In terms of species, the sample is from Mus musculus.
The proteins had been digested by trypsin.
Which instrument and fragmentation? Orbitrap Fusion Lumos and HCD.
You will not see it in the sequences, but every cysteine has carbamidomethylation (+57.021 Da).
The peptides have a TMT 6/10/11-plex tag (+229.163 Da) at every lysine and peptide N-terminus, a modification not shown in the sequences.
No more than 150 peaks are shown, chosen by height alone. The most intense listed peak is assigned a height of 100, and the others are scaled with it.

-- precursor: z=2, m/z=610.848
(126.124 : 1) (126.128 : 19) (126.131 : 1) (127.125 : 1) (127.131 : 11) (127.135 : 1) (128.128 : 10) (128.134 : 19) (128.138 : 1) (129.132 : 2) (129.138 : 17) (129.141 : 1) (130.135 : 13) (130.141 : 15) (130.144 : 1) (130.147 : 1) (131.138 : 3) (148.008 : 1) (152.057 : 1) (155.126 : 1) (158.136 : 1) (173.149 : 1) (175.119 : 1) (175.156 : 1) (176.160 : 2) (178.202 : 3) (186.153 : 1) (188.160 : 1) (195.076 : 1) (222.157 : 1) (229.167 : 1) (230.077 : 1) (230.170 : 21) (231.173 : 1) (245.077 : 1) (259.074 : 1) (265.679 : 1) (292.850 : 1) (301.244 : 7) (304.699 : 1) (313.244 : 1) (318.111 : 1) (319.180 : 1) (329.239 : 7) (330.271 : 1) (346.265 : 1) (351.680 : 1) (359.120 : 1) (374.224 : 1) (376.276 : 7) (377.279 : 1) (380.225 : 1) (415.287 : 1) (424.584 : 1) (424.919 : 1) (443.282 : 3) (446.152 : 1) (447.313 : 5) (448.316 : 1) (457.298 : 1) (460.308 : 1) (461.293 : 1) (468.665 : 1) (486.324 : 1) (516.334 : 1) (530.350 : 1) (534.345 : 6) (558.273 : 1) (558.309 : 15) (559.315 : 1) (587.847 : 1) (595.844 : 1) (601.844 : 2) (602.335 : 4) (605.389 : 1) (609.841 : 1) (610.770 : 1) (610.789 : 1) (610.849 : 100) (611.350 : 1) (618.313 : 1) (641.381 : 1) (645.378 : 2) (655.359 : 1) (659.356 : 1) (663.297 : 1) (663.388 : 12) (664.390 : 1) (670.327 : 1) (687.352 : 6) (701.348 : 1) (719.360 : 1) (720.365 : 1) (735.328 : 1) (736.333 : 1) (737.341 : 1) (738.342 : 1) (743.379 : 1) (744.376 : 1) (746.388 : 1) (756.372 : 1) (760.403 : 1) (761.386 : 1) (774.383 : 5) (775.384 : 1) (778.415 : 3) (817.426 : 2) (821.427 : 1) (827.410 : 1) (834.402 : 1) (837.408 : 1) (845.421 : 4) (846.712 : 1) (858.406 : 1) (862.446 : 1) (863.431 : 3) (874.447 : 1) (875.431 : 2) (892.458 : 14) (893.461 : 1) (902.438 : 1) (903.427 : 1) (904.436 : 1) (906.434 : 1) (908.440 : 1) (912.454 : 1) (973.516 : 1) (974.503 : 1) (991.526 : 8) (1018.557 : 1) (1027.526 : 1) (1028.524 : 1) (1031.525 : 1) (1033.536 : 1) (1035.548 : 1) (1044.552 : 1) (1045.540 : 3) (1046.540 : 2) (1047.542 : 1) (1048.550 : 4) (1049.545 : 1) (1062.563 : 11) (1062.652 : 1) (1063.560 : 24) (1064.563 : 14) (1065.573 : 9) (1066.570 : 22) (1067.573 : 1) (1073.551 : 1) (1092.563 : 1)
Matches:
  VNDESAK 99%
Modified residues: only the fixed ones | Elemental formula: C46[13C]8H91N11[15N]2O18 | Theoretical neutral mass: 1219.6814 Da | Share of listed intensity explained: 71% | From protein: Apolipoprotein B-100 (Apob, E9Q414) | Residues: 1079-1085 | Protein's organism: Mus musculus | Observed mass: 1219.681 Da
Peaks accounted for: {"610.85": "prec²⁺", "230.17": "cleaved tag", "128.13": "reporter", "126.13": "reporter", "129.14": "reporter", "558.31": "b3", "130.14": "reporter", "892.46": "y6", "130.14": "reporter", "663.39": "y4", "127.13": "reporter", "128.13": "reporter", "376.28": "y1", "329.24": "b1", "301.24": "a1", "534.35": "y3", "687.35": "b4", "774.38": "b5", "447.31": "y2", "845.42": "b6", "602.34": "prec-NH3²⁺", "778.42": "y5", "443.28": "b2", "131.14": "reporter", "601.84": "prec-H2O²⁺", "129.13": "reporter", "875.43": "y6-NH3", "645.38": "y4-H2O", "817.43": "a6", "746.39": "a5", "659.36": "a4", "611.35": "prec²⁺ M+1", "127.13": "reporter", "415.29": "a2", "760.40": "y5-H2O", "874.45": "y6-H2O", "756.37": "b5-H2O", "230.08": "ND internal", "448.32": "y2 M+1", "827.41": "b6-H2O", "761.39": "y5-NH3", "127.14": "reporter", "377.28": "y1 M+1", "559.32": "b3 M+1", "664.39": "y4 M+1", "126.12": "reporter", "128.14": "reporter", "893.46": "y6 M+1", "446.15": "NDES internal", "775.38": "b5 M+1", "359.12": "NDE internal", "126.13": "reporter", "231.17": "cleaved tag M+1", "245.08": "DE internal", "130.14": "reporter", "130.15": "reporter", "516.33": "y3-H2O", "670.33": "b4-NH3", "129.14": "reporter"}